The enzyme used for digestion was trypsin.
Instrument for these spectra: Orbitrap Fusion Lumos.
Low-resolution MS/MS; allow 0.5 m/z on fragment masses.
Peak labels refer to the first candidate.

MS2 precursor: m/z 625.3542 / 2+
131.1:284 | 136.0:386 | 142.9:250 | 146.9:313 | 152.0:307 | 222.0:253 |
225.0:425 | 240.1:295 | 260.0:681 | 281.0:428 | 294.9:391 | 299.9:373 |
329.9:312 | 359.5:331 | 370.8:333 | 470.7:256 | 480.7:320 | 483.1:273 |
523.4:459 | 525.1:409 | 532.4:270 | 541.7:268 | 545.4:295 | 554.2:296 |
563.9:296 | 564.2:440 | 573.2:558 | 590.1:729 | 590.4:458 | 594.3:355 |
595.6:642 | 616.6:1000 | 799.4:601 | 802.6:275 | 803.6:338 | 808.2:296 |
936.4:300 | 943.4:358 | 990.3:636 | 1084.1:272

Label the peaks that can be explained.
146.9 [y1] | 260.0 [y2] | 573.2 [y5] | 799.4 [y7] | 936.4 [y8] | 554.2 [y10++] | 142.9 [b2] | 564.2 [b6] | 990.3 [b10] | 616.6 [precursor-H2O++]

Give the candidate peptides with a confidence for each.
AAGNHIIAQNLK
Match confidence: very high

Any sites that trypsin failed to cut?
There are none.

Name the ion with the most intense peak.
Ion precursor-H2O++ is the peak at m/z 616.6: the whole peptide after loss of water.

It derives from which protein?
Succinate dehydrogenase flavoprotein subunit (sdhA, Q0K8F9), residues 418 to 429.